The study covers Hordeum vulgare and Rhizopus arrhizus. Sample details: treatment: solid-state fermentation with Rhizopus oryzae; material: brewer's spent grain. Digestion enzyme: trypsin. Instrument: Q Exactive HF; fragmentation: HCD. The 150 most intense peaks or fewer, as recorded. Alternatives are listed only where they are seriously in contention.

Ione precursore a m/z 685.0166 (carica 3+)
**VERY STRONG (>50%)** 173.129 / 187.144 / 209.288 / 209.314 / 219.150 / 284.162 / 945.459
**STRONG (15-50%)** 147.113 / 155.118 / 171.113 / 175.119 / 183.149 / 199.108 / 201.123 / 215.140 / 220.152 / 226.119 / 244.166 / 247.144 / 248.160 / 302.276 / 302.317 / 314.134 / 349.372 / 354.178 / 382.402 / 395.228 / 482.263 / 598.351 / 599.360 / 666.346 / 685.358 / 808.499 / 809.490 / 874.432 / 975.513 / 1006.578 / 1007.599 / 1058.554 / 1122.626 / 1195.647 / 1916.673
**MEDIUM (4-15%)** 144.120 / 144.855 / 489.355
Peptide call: LSTITNNNHLASSFASFTK, 90%
Modified residues: none; Elemental formula: C90H141N25O30; Theoretical neutral mass: 2052.0276 Da; Precursor error: +0.2 ppm; Share of listed intensity explained: 27%; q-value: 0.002; Order not shown by the fragments: L1-S2, T3-H9, S12-A15
Matched peaks: 147.113 y1, 173.129 a2, 201.123 b2, 248.160 y2, 284.162 b3-H2O, 395.228 y3, 482.263 y4, 874.432 y8, 945.459 y9, 1058.554 y10